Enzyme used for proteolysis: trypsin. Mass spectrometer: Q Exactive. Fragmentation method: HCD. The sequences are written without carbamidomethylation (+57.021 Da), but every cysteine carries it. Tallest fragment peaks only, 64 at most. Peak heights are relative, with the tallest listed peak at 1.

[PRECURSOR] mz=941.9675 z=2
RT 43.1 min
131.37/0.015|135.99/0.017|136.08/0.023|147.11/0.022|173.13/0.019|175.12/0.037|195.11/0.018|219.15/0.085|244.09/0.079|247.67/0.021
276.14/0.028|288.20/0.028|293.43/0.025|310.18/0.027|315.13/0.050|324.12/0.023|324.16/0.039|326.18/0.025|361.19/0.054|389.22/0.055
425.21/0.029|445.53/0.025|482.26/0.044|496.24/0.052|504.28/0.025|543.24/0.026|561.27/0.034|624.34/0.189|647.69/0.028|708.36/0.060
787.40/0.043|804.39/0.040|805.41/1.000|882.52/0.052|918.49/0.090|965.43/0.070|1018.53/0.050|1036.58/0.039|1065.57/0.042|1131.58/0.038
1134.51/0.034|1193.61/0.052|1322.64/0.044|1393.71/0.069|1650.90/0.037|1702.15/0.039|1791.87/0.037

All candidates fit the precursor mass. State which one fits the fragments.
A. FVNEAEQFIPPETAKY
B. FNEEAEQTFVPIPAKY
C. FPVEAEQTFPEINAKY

FVNEAEQFIPPETAKY, labeled A. b and y ions that find a matching peak: 12 for A, 1 for B and 1 for C.

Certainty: confident
Identified fragments: 805.41 -> y7, 624.34 -> internal PPETAK, 918.49 -> y8, 219.15 -> a2, 244.09 -> internal NE, 965.43 -> b8, 1393.71 -> y12, 708.36 -> y6, 389.22 -> internal QFI, 361.19 -> b3, 496.24 -> internal PPETA, 1193.61 -> y10, 315.13 -> internal NEA, 1322.64 -> y11, 482.26 -> y4, 787.40 -> y7-H2O, 1065.57 -> y9, 324.16 -> internal PPE, 561.27 -> b5, 276.14 -> internal QF, 310.18 -> y2, 136.08 -> Imm-Y, 195.11 -> internal PP